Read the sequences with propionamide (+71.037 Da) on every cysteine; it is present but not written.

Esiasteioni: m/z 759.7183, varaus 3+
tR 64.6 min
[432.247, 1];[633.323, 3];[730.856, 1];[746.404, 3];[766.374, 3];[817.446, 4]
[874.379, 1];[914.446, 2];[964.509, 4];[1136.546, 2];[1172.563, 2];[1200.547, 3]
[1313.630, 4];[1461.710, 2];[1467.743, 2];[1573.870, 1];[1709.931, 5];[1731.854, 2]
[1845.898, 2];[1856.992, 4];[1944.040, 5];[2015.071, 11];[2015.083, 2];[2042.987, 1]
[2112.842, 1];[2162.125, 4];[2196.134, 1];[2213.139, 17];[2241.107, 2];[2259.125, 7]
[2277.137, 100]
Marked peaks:
m/z 432.247: y4
m/z 633.323: y6
m/z 746.404: y7
m/z 817.446: y8
m/z 964.509: y9
m/z 1709.931: y15
m/z 1856.992: y16
m/z 1944.040: y17
m/z 2015.071: y18
m/z 2162.125: y19
m/z 1200.547: b10
m/z 1313.630: b11
m/z 730.856: b12^2+
m/z 766.374: b13^2+
m/z 1731.854: b15
m/z 1845.898: b16
m/z 1136.546: b10-64
m/z 1467.743: b13-64
m/z 914.446: b16-18^2+
m/z 2277.137: p
Match: DM[Oxidation]ASFHERPIIFALSNPTSK (firm)
Elemental formula: C101H157N27O31S
Mass error: +3.1 ppm
Share of listed intensity explained: 81%
Bond coverage: 12 of 19
Taxon: Homo sapiens
Neutral mass: 2276.133 Da

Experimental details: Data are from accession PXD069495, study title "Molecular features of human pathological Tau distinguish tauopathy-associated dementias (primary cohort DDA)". The sample was prepared from Homo sapiens. Sample details: material: cerebral cortex; clinical group: chronic traumatic encephalopathy; extract: sarkosyl-insoluble fraction. Digest: trypsin. Instrument used: timsTOF Pro.